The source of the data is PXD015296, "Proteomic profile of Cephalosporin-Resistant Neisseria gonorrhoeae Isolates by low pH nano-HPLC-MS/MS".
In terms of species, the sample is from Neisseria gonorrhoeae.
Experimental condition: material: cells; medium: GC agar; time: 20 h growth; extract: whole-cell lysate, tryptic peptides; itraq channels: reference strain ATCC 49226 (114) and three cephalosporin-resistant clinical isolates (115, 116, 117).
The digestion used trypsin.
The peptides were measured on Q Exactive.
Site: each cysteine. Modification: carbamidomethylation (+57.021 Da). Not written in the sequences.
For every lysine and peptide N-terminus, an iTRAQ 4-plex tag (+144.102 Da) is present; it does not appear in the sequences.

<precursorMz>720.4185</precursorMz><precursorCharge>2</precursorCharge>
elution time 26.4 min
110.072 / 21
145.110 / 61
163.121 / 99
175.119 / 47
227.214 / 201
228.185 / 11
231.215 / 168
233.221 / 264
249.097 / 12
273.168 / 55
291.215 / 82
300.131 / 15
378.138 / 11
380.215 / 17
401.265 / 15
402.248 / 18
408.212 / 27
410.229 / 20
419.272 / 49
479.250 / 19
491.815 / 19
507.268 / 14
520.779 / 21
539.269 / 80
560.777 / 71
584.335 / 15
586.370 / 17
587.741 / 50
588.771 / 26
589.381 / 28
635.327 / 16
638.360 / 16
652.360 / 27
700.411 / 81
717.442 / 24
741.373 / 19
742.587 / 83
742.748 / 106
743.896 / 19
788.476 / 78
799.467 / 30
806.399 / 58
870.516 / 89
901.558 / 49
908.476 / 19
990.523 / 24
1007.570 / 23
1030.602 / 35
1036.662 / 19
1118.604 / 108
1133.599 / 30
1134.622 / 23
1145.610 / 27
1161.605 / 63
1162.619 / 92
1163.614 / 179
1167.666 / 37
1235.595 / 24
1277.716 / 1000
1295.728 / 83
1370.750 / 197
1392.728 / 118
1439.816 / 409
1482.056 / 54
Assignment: QHEIAQGIQK (0.90)
Mods: only the fixed ones | Molecular formula: C57[13C]6H106N18[15N]2O18 | Theoretical neutral mass: 1438.8136 Da | Mass error: +6.1 ppm | Observed mass: 1438.822 Da | Order taken from the database: none
Peaks accounted for:
  1439.816 prec
  291.215 y1
  700.411 y5-NH3
  539.269 b3
  788.476 y6
  145.110 whole tag
  273.168 b1
  901.558 y7
  419.272 y2
  1167.666 y9
  1030.602 y8
  589.381 y4
  652.360 b4
  717.442 y5
  110.072 immonium H
  410.229 b2
  908.476 b7
  402.248 y2-NH3
  635.327 b4-NH3
  401.265 y2-H2O
  584.335 y9++